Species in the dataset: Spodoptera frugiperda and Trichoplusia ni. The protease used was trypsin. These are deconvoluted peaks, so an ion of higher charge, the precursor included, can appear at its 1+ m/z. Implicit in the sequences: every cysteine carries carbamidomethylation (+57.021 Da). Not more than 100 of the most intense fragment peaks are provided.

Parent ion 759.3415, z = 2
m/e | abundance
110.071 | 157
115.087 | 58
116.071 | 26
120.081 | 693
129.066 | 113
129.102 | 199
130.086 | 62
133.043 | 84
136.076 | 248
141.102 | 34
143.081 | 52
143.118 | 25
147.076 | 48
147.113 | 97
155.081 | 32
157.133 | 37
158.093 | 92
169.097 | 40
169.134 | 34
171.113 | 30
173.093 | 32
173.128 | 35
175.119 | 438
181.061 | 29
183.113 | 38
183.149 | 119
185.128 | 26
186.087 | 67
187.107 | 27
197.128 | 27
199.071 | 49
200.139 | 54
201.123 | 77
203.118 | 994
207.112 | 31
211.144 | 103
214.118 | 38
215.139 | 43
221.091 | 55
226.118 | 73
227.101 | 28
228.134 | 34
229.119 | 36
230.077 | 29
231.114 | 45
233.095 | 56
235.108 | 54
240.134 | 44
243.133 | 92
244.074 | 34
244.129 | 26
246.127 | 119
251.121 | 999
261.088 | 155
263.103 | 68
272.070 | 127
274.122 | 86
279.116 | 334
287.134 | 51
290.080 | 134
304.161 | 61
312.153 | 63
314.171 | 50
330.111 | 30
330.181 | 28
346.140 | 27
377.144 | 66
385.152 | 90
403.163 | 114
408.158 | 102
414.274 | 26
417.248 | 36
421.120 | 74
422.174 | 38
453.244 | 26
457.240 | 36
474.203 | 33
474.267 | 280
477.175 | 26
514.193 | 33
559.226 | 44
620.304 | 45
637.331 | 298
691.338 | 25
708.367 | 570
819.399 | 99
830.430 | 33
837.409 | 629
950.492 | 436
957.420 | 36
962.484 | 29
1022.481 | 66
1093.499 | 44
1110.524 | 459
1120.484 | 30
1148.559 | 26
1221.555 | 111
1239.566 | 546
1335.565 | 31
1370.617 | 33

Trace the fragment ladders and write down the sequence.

Given a precursor m/z of 759.3415 and a charge of 2+, the neutral mass equals 1516.668 Da.

y fragments, read from the C-terminus, starting with one water and one proton (19.018):
y1 175.119: +156.101 = R
y2 304.161: +129.042 = E
y3 417.248: +113.087 = L/I
y4 474.267: +57.019 = G
y5 637.331: +163.064 = Y
y6 708.367: +71.036 = A
y7 837.409: +129.042 = E
y8 950.492: +113.083 = L/I
y9 1110.524: +160.032 = C(+57.02)
y10 1239.566: +129.042 = E
y11 1370.617: +131.051 = M
Last y ion to MH+: 147.06 = F

The b ladder begins at 1.007 (a proton) and is read from the N-terminus:
b2 279.116: +278.109 = possibly D + Y, or F + M
b3 408.158: +129.042 = E

Calculated mass 1516.669 Da; matched peptide FMECLEAYGLER. Caveat: nothing in these steps tells L from I.

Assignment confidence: confident
Ions assigned:
mz,ion
120.081,immonium F
133.043,immonium C(cam)
136.076,immonium Y
143.118,GL-CO internal
158.093,y1-NH3+
171.113,GL internal
175.119,y1+
207.112,AY-CO internal
215.139,LE-CO internal
221.091,YG internal
233.095,ME-CO internal
235.108,AY internal
243.133,LE internal
246.127,CL-CO internal
251.121,a2+
261.088,ME internal
272.070,EC-H2O internal
274.122,CL internal
279.116,b2+
287.134,y2-NH3+
290.080,EC internal
304.161,y2+
314.171,LEA internal
385.152,ECL-H2O internal
403.163,ECL internal
408.158,b3+
417.248,y3+
421.120,MEC internal
457.240,y4-NH3+
474.203,CLEA internal
474.267,y4+
620.304,y5-NH3+
637.331,y5+
691.338,y6-NH3+
708.367,y6+
819.399,y7-H2O+
837.409,y7+
950.492,y8+
1093.499,y9-NH3+
1110.524,y9+
1221.555,y10-H2O+
1239.566,y10+
1370.617,y11+